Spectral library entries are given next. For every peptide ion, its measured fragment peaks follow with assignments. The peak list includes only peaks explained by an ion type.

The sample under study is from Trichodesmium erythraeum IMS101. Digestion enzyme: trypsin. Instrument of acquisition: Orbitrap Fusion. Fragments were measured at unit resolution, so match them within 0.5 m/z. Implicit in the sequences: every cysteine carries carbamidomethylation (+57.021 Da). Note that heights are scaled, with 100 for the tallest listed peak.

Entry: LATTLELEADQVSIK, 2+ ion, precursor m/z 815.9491
147.1; 47 (y1)
185.0; 100 (b2)
243.1; 45 (y2-NH3)
347.1; 65 (y3)
369.1; 61 (b4-H2O)
429.1; 40 (y4-NH3)
446.1; 66 (y4)
574.3; 45 (y5)
611.3; 50 (b6-H2O)
760.3; 59 (y7)
889.3; 49 (y8)
1002.5; 73 (y9)
1244.6; 42 (y11)
Chance of being right: 99%

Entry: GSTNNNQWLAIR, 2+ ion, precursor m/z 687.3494
157.1; 45 (y1-H2O)
175.0; 75 (y1)
288.2; 24 (y2)
359.2; 100 (y3)
360.0; 25 (b4)
472.2; 44 (y4)
640.3; 25 (y5-H2O)
658.3; 76 (y5)
659.3; 25 (y5 M+1)
786.3; 51 (y6)
900.4; 29 (y7)
1014.4; 31 (y8)
1015.4; 20 (b9)
Chance of being right: 99%

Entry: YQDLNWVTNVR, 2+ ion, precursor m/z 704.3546
159.0; 9 (W immonium)
175.1; 12 (y1)
274.1; 9 (y2)
275.1; 14 (b2-NH3)
292.1; 27 (b2)
388.2; 7 (y3)
390.1; 11 (b3-NH3)
407.1; 43 (b3)
408.0; 6 (b3 M+1)
489.2; 38 (y4)
490.2; 7 (y4 M+1)
571.2; 7 (y5-NH3)
588.3; 64 (y5)
589.3; 14 (y5 M+1)
757.3; 6 (y6-NH3)
774.3; 66 (y6)
775.3; 16 (y6 M+1)
820.3; 7 (b6)
871.3; 8 (y7-NH3)
888.4; 63 (y7)
889.4; 24 (y7 M+1)
1001.5; 38 (y8)
1002.5; 14 (y8 M+1)
1099.5; 9 (y9-NH3)
1100.5; 6 (y9-NH3 M+1)
1116.5; 100 (y9)
1117.5; 43 (y9 M+1)
1227.5; 7 (y10-NH3)
Chance of being right: 99%

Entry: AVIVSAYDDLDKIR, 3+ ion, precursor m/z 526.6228
136.0; 100 (Y immonium)
143.1; 72 (a2)
171.1; 29 (b2)
175.1; 32 (y1)
416.2; 68 (y3)
515.4; 29 (b10-H2O++)
519.1; 35 (y8++)
531.3; 31 (y4)
598.1; 67 (y10++)
644.3; 36 (y5)
704.3; 36 (b7 or y12++)
759.3; 32 (y6)
874.4; 46 (y7)
1037.5; 27 (y8)
1195.5; 65 (y10)
1196.4; 50 (y10 M+1)
Chance of being right: 99%